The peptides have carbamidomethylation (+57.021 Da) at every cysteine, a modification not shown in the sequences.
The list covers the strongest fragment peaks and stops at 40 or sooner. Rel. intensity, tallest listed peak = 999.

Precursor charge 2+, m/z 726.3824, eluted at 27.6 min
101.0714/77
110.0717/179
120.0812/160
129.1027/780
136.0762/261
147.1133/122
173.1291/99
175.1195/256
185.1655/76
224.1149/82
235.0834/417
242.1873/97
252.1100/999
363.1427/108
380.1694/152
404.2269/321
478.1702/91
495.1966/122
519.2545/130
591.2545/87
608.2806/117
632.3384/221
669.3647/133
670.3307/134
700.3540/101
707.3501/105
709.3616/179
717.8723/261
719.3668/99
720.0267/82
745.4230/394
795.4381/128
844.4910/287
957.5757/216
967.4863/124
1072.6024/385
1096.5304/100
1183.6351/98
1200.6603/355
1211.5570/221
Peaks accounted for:
y1 +R 175.12
y4 +TAG 404.23
y5 +D 519.25
y6 +I 632.34
y7 +I 745.42
y8 +V 844.49
y9 +L 957.58
y10 +D 1072.60
y11 +Q 1200.66
y12 2+ +H 669.36
b2 +NH 252.11
b3 +Q 380.17
b4 +D 495.20
b5 +L 608.28
b6 +V 707.35
y11-NH3 1183.64
b2-NH3 235.08
b3-NH3 363.14
b4-NH3 478.17
b5-NH3 591.25
a2 224.11
prec-NH3 2+ 717.87
imm. Q 101.07
imm. H 110.07
Possible identities: {"NHQDLVIIDTAGR": "firm, 99%"}
Modified residues: none | Chemical formula: C61H102N20O21 | Error: -1.8 ppm | Intensity explained: 67% | Backbone bonds with an ion: 10 of 12 | Measured neutral mass: 1450.750 Da
Probably mixed in: LKDEGDSYGSLLR [z=2] - b2 242.19, y7 795.44, y9 967.49, y10 1096.53, y11 1211.56

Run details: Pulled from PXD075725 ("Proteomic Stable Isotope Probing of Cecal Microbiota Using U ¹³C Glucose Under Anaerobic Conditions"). Sample conditions: organism: mouse cecal microbiota; treatment: 100% U-13C glucose labelling; medium: deoxygenated M9 medium with 0.3 g/L sodium thioglycolate; setting: anaerobic incubation. Digestion was done with trypsin. The instrument was Orbitrap Fusion Lumos, and the fragmentation method was HCD.